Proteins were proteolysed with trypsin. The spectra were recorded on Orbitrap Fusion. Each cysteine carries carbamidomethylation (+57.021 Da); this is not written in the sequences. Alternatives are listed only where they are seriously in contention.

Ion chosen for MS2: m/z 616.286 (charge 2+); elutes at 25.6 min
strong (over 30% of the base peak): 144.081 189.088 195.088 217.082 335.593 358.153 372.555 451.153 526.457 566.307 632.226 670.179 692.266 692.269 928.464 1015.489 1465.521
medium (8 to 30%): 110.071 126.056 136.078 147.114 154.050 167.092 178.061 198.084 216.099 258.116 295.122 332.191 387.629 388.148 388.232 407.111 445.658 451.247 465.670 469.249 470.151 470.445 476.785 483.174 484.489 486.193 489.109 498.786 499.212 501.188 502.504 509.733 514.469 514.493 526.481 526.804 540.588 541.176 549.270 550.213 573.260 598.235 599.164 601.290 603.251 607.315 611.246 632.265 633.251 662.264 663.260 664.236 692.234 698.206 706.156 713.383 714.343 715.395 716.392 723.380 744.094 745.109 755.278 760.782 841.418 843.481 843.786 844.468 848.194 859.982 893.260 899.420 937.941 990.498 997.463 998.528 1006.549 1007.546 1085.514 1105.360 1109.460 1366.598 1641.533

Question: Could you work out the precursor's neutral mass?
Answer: Neutral mass: 1230.557 Da; formula: (m/z − 1.00728) × 2.

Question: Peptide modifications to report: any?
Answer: No reportable modification.

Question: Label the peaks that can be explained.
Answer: 147.114 [y1+]; 332.191 [y3+]; 469.249 [y4+]; 566.307 [y5+]; 713.383 [y6+]; 841.418 [y7+]; 928.464 [y8+]; 1015.489 [y9+]; 217.082 [b2+]; 549.270 [y5-NH3+]; 501.188 [b5-H2O+]; 189.088 [a2+]; 110.071 [imm H]

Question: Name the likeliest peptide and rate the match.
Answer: SESSQFPHGQK
Reliability: 99%

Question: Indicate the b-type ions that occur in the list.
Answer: b2.

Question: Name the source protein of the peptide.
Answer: Semenogelin I isoform a preproprotein (SEMG1, A4K2P2, Pan troglodytes), residues 34 to 44 (not unique: other genes encoding it, 1).

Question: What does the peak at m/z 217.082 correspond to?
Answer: The m/z 217.082 peak is b2+, meaning the first 2 residues (SE), charge 1+.